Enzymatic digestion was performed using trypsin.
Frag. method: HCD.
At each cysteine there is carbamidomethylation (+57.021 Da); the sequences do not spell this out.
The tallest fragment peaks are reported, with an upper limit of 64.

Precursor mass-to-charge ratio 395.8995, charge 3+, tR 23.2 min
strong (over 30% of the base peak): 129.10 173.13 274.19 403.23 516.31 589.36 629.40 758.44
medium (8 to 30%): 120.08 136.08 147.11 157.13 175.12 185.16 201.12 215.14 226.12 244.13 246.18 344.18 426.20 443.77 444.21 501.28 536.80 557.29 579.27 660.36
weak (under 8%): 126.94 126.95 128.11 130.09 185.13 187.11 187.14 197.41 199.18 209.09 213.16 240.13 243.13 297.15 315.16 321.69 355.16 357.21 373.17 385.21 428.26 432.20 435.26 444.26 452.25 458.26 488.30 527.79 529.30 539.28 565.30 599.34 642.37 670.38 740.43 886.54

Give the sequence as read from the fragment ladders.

Neutral mass 1184.677 Da (precursor m/z 395.8995, 3+).

y-ion ladder, read starting at the C-terminus, from H2O plus a proton (19.018):
y1 175.12: +156.10 = R
y2 274.19: +99.07 = V
y3 403.23: +129.04 = E
y4 516.31: +113.08 = L/I
y5 629.40: +113.09 = L/I
y6 758.44: +129.04 = E
y7 886.54: +128.10 = K
Interval from the last y ion to the full peptide (MH+): 299.14 = maybe L/I + W; order not shown

From the N-terminus, the b series, with one proton (1.007) as its origin:
b2 185.13: +184.12 = maybe A + L/I; order not shown
b? 557.29: +372.16 = tentatively W + W
b? 670.38: +113.09 = L/I

Given the precursor mass, the b ion at 185.13 and the y ion at 886.54 break bonds that are 115.02 apart: D

Partial sequence: [184.12 Da]DKELLEVR. Each L may be isoleucine.

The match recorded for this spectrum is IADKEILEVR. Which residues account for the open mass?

184.12 = IA (calculated 184.121)
The whole peptide comes to 1184.676 Da, against 1184.677 measured.

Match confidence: 99%
Peak identities:
y1 175.12
y2 274.19
y3 403.23
y4 516.31
y5 629.40
y6 758.44
y7 886.54
y7(2+) 443.77
y8(2+) 501.28
y9(2+) 536.80
b2 185.13
b5 557.29
b6 670.38
y3-H2O 385.21
y6-H2O 740.43
y7-NH3(2+) 435.26
y9-H2O(2+) 527.79
b5-H2O 539.28
a2 157.13
a5 529.30
int EI-CO 215.14
int EI 243.13
int DK 244.13
int ADK 315.16
int DKE-H2O 355.16
int DKE 373.17
int ADKE 444.21